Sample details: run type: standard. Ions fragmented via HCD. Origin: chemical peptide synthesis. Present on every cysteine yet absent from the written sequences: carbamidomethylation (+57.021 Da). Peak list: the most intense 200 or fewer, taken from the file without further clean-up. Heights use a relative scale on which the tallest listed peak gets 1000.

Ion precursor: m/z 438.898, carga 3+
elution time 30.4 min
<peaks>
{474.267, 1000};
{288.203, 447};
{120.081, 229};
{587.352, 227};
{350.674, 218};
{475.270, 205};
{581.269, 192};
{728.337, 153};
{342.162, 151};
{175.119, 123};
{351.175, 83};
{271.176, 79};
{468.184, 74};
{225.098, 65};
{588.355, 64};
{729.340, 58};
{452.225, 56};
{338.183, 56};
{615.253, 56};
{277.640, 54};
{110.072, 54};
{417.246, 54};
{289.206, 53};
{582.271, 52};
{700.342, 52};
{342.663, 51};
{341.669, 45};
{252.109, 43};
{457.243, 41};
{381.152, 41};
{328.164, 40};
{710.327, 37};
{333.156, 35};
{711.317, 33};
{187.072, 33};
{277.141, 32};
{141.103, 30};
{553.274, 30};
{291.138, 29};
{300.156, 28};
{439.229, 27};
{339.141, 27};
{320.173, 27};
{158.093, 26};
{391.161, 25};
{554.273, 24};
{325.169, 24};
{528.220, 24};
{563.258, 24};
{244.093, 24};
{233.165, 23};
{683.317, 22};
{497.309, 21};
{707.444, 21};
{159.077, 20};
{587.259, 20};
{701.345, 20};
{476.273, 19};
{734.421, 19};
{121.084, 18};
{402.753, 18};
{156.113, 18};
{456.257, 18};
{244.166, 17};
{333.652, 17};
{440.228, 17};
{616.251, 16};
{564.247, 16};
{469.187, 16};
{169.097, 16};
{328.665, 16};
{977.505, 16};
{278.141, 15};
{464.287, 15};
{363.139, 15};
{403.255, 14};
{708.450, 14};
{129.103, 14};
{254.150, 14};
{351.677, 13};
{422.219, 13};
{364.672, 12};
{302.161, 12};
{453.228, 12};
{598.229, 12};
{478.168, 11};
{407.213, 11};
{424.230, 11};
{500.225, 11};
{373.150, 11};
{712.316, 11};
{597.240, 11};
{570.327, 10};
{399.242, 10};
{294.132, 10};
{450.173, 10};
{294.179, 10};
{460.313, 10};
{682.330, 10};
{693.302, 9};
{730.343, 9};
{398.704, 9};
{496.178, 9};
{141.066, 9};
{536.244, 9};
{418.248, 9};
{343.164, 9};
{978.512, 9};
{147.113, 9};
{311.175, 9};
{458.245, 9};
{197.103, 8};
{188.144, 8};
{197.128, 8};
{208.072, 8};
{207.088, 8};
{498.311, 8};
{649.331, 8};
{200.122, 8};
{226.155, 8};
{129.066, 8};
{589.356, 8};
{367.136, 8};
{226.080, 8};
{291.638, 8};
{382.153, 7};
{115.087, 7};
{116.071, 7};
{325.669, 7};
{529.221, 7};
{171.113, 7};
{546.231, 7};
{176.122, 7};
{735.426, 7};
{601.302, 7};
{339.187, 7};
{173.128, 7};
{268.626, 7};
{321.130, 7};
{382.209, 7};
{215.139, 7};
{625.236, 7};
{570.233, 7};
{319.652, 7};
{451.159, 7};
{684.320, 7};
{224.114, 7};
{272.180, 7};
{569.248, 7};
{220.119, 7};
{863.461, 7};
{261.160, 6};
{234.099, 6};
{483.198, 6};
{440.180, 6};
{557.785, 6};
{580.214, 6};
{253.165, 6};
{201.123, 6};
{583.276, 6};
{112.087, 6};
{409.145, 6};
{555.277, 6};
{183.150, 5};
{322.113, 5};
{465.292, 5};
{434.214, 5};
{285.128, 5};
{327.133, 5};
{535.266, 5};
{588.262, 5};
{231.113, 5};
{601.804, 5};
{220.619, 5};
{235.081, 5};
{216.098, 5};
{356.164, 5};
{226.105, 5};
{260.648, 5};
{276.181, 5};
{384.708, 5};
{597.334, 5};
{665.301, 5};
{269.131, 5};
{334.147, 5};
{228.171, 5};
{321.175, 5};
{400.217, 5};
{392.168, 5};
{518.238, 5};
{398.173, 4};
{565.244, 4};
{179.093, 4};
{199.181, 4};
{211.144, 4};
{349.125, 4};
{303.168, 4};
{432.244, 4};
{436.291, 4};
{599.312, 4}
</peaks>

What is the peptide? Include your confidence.
LSHNEFIGEIR
Match probability: 0.99

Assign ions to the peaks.
110.072	imm(H)
112.087	imm(R-NH3)
120.081	imm(F)
121.084	imm(F) isotope
158.093	y1-NH3
159.077	int. GE-CO
171.113	int. IG
173.128	a2
175.119	y1
176.122	y1 isotope
187.072	int. GE
197.103	int. SH-CO
200.122	y3-H2O++
207.088	int. SH-H2O
216.098	int. NE-CO
224.114	int. HN-CO
225.098	int. SH
226.080	int. NE-H2O
226.105	int. SH isotope
233.165	int. FI-CO
244.093	int. NE
252.109	int. HN
261.160	int. FI
271.176	y2-NH3
272.180	y2-NH3 isotope
288.203	y2
289.206	y2 isotope
291.138	b5++
291.638	b5++ isotope
294.179	y5++
300.156	int. IGE
320.173	b3-H2O
321.130	int. SHN-H2O
321.175	b3-H2O isotope
338.183	b3
339.141	int. SHN
339.187	b3 isotope
363.139	int. HNE-H2O
364.672	b6++
373.150	int. NEF-H2O
381.152	int. HNE
382.153	int. HNE isotope
391.161	int. NEF
392.168	int. NEF isotope
400.217	y3-NH3
417.246	y3
418.248	y3 isotope
424.230	a4
434.214	b4-H2O
452.225	b4
453.228	b4 isotope
456.257	y4-H2O
457.243	y4-NH3
458.245	y4-NH3 isotope
468.184	int. SHNE
469.187	int. SHNE isotope
474.267	y4
475.270	y4 isotope
476.273	y4 2nd isotope
528.220	int. HNEF
529.221	int. HNEF isotope
553.274	a5
557.785	y9++
563.258	b5-H2O
564.247	b5-NH3
570.327	y5-NH3
581.269	b5
582.271	b5 isotope
583.276	b5 2nd isotope
587.352	y5
588.355	y5 isotope
589.356	y5 2nd isotope
601.302	y10++
601.804	y10++ isotope
700.342	a6
701.345	a6 isotope
710.327	b6-H2O
711.317	b6-NH3
712.316	b6-NH3 isotope
728.337	b6
729.340	b6 isotope
730.343	b6 2nd isotope
734.421	y6
735.426	y6 isotope
863.461	y7
977.505	y8
978.512	y8 isotope

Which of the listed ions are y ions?
y1, y2, y3, y4, y5, y6, y7, y8, y9 and y10.

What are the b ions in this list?
b3, b4, b5 and b6.

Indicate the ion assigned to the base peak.
The ion y4 gives the peak at m/z 474.267; it corresponds to the last 4 residues (GEIR), charge 1+.